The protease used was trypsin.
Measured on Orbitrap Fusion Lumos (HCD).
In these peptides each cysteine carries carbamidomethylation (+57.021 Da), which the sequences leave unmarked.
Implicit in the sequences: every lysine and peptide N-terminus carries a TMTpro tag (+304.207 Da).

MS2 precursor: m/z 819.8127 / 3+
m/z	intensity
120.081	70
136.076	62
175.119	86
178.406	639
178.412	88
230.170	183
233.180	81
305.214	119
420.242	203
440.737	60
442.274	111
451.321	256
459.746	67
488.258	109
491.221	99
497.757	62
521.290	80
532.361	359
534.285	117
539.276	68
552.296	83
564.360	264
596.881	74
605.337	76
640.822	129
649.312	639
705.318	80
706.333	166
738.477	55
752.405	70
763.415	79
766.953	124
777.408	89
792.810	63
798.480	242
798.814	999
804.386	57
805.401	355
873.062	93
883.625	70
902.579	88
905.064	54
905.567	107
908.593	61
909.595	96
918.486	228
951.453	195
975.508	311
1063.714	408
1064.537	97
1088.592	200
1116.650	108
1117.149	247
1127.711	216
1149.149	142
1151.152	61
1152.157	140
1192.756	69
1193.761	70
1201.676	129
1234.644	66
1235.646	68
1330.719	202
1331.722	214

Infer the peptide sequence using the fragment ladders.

Precursor m/z 819.8127, charge 3+, neutral mass 2456.416 Da.

y series from the C-terminal end, starting value H2O + H+ (19.018):
y1 451.321: +432.303 = K(+304.21)
y2 883.625: +432.304 = K(+304.21)
y4 1127.711: +244.086 = a gap, perhaps D + E, or M(+15.99) + P
From the end of the y ladder to the whole peptide (MH+): 1329.71 = a stretch that the mass alone does not identify

We read the b series from the N-terminus, starting from a proton (1.007):
b1 420.242: +419.235 = D with the terminal +304.21
b2 534.285: +114.043 = N
b3 649.312: +115.027 = maybe D
b4 706.333: +57.021 = G
b5 805.401: +99.068 = V
b6 918.486: +113.085 = L/I
b7 975.508: +57.022 = G
b8 1088.592: +113.084 = L/I
b9 1201.676: +113.084 = L/I
b10 1330.719: +129.043 = E

These singly charged ions give only part of the sequence: DN<gap 115.027>GVLGLLE<gap 244.086>KK. I and L are not distinguished.

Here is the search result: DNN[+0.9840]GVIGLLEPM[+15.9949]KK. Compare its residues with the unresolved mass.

The gap of 115.027 is N[+0.9840], calculated 115.027.
The gap of 244.086 is PM[+15.9949], calculated 244.088.
The peptide's calculated mass is 2456.413 Da.

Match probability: 98%
Peaks accounted for:
y1: 451.321
y2: 883.625
y4: 1127.711
y4(2+): 564.360
y11(2+): 905.064
b1: 420.242
b2: 534.285
b3: 649.312
b4: 706.333
b5: 805.401
b6: 918.486
b7: 975.508
b8: 1088.592
b9: 1201.676
b10: 1330.719
y4-64: 1063.714
y4-64(2+): 532.361
y5-64: 1192.756
y11-64(2+): 873.062
a5: 777.408
prec-64(3+): 798.480
intact tag: 305.214
y11(2+) 13C: 905.567
y5-64 13C: 1193.761
b10 13C: 1331.722